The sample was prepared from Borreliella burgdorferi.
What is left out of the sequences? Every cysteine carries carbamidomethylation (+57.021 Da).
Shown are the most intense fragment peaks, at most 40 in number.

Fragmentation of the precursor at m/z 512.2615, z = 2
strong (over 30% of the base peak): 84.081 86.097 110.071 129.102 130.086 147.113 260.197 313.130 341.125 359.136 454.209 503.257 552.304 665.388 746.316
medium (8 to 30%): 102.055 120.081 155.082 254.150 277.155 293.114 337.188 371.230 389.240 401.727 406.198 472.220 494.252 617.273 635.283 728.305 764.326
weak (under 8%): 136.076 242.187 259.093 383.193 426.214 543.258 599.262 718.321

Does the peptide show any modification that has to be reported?
Yes, it is modified: acetylation on the N-terminus.

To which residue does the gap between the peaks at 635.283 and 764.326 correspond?
A difference of 129.043 is observed; it matches glutamate (E), residue mass 129.043.

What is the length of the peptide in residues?
Its length is 8 residues.

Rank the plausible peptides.
[Acetyl]-GIQMYELK - 99%

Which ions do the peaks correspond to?
Imm-K-17 (84.081), Imm-L/I (86.097), Imm-E (102.055), y1-18 (129.102), y1-17 (130.086), Imm-Y (136.076), y1 (147.113), y2-18 (242.187), y2 (260.197), internal YE (293.114), y3-18 (371.230), y3 (389.240), y6^2+ (406.198), b4-18 (454.209), b4 (472.220), parent-18^2+ (503.257), y4 (552.304), b5-18 (617.273), b5 (635.283), b6-18 (746.316), b6 (764.326)

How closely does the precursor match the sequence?
We calculate m/z 512.2626, so the error is -2.2 ppm.

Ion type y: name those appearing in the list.
y1, y2, y3, y4 and y6.

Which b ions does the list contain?
b4, b5 and b6.